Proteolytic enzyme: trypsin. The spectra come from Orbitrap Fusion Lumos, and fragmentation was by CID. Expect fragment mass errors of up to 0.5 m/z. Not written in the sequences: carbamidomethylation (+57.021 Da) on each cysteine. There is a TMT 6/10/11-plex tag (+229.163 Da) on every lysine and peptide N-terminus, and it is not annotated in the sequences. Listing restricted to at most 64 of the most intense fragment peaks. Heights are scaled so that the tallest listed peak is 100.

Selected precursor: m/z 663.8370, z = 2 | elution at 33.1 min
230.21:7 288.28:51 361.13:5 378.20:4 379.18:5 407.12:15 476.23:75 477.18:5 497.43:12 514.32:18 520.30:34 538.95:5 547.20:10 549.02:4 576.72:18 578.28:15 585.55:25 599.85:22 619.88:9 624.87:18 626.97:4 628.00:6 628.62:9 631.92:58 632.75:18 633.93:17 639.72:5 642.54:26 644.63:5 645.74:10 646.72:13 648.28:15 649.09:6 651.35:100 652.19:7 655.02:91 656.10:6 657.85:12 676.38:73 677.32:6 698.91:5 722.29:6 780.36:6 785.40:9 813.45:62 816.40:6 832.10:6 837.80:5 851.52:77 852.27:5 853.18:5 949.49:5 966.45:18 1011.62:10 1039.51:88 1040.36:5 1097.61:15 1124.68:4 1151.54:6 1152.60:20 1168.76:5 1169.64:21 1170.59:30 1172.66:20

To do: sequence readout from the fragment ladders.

The neutral mass of the precursor (m/z 663.8370, 2+) is 1325.659 Da.

Here is the y series, read from the C-terminus and starting from water plus a proton (19.018):
y2 288.28: +269.26 = maybe L/I + R; order not shown
y4 514.32: +226.04 = maybe E + P, or L/I + L/I; order not shown
y5 651.35: +137.03 = H
y6 780.36: +129.01 = E
y7 851.52: +71.16 = A
y8 966.45: +114.93 = D
Last y -> MH+ (whole peptide): 360.22 = M with the terminal +229.16

Series: b; read from: N-terminus; start: a proton (1.007):
b1 361.13: +360.12 = M with the terminal +229.16
b2 476.23: +115.10 = D
b3 547.20: +70.97 = A
b4 676.38: +129.18 = E
b5 813.45: +137.07 = H
b7 1039.51: +226.06 = maybe E + P, or L/I + L/I; order not shown
b8 1152.60: +113.09 = L/I
Taking water and the last b ion from MH+ leaves 156.06 = R

So far the sequence reads MDAEH[226.06]LR, with masses in place of the unread parts. Any L could be I.

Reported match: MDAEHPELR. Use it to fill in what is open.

PE accounts for the 226.06 gap (calc. 226.095).
Total: 1325.660 Da calculated, 1325.659 Da from the precursor.

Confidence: 0.99
Peaks accounted for:
288.28,y(2)
361.13,b(1)
476.23,b(2)
477.18,b(2) iso1
514.32,y(4)
520.30,b(7)²⁺
547.20,b(3)
651.35,y(5)
652.19,y(5) iso1
655.02,precursor-H2O²⁺
676.38,b(4)
677.32,b(4) iso1
780.36,y(6)
785.40,a(5)
813.45,b(5)
851.52,y(7)
949.49,y(8)-NH3
966.45,y(8)
1039.51,b(7)
1040.36,b(7) iso1
1124.68,a(8)
1152.60,b(8)